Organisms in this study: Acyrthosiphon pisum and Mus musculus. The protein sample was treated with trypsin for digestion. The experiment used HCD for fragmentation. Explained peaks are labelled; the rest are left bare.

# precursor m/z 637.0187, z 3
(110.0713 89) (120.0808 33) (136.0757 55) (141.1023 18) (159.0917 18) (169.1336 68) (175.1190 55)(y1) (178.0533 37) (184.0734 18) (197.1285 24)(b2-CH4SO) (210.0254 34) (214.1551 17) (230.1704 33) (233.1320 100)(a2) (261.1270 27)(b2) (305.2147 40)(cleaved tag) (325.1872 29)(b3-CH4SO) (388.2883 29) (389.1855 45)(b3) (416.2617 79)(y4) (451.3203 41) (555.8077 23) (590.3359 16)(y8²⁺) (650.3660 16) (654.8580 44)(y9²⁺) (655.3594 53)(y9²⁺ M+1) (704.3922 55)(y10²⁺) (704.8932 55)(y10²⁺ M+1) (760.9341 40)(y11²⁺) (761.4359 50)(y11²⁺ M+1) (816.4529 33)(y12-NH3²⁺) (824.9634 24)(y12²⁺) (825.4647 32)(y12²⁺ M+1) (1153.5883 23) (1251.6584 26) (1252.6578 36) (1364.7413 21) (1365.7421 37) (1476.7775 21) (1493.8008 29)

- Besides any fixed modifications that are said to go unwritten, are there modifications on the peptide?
  Yes: oxidation on M1 and a TMTpro tag on K9.

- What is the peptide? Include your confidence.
  M[Oxidation]LQLVEESK[TMTpro]DAGIR - confident, 99%

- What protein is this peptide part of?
  Synaptosomal-associated protein 25 (Snap25, P60879, Mus musculus), residues 32 to 45.